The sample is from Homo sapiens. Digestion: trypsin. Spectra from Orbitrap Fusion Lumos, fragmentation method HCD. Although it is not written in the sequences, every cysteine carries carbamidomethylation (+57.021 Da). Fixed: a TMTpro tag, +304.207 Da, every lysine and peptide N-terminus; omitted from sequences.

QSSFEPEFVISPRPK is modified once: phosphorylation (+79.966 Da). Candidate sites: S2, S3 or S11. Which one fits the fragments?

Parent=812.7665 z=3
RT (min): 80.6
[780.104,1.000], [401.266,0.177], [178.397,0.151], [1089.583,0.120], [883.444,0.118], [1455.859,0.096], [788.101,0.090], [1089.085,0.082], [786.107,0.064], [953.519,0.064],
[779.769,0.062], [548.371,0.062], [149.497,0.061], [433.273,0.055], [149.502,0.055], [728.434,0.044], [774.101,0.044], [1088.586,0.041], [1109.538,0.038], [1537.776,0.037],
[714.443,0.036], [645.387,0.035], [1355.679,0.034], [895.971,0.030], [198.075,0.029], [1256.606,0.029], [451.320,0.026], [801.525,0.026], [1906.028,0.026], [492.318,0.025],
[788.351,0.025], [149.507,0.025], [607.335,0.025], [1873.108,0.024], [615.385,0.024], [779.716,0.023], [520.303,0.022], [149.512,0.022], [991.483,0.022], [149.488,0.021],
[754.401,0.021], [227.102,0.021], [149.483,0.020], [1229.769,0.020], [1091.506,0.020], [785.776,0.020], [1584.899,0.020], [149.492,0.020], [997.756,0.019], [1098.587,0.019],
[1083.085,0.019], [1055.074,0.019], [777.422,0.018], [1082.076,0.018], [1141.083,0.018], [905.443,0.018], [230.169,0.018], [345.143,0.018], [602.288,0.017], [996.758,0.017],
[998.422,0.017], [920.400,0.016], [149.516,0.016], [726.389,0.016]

Supporting ion data: b5 at 883.444, b7 at 1109.538 and b9 at 1355.679. Fit: S11, not S3. Putting the modification on S11 matches b5 at 883.444, b7 at 1109.538 and b9 at 1355.679; putting it on S2 does not. The site is S11: QSSFEPEFVIS[Phospho]PRPK.

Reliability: very high
Interpreted peaks:
precursor-H3PO4+++ 780.104
y4++ 401.266
b5 883.444
y10-H3PO4 1455.859
y14-H3PO4++ 953.519
y2 548.371
b1 433.273
y10-H3PO4++ 728.434
b7 1109.538
b11-H3PO4 1537.776
b9 1355.679
b13-H3PO4++ 895.971
b8 1256.606
y1 451.320
y4 801.525
y14-H3PO4 1906.028
b3 607.335
y8-H3PO4++ 615.385
b2 520.303
b4 754.401
internal-EP 227.102
y8-H3PO4 1229.769
y11-H3PO4 1584.899
y10++ 777.422